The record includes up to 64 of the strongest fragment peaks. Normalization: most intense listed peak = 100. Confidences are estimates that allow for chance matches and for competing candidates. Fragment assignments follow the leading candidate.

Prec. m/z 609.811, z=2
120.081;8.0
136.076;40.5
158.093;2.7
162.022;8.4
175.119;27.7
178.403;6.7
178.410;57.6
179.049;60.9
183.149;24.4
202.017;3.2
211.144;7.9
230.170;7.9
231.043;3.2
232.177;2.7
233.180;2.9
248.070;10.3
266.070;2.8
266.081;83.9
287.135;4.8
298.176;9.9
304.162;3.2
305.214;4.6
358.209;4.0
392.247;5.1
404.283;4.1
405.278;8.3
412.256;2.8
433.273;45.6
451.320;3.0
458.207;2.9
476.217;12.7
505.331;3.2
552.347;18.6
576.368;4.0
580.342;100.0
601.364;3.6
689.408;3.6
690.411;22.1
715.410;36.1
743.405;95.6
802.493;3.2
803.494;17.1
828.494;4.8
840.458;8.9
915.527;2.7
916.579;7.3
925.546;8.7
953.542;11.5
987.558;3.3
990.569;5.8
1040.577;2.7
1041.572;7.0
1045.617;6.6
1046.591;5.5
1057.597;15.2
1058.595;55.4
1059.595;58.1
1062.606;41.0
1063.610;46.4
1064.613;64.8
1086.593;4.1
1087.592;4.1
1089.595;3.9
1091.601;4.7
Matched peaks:
  580.342 b2+
  743.405 b3+
  266.081 y2+
  179.049 y1+
  433.273 b1+
  136.076 immonium Y
  715.410 a3+
  183.149 int PI-CO
  552.347 a2+
  476.217 y4+
  953.542 b5+
  248.070 y2-H2O+
  298.176 int PIS
  840.458 b4+
  925.546 a5+
  405.278 a1+
  120.081 immonium F
  211.144 int PI
  305.214 tag ion
  458.207 y4-H2O+
  1040.577 b6+
Assignment: (tmtpro)-QFYPISC(cam) [near certain]
PTMs: a TMTpro tag on the N-terminus and carbamidomethylation on C7; Chemical formula: C50[13C]7H84N10[15N]2O15S; Share of listed intensity explained: 52%; Bond coverage: 6 of 6; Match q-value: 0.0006; Species: Homo sapiens; Measured neutral mass: 1217.607 Da

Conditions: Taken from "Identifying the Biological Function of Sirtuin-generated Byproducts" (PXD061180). The sample was obtained from Homo sapiens. Enzyme: trypsin. Spectra were acquired by HCD fragmentation; the instrument was Orbitrap Fusion Lumos.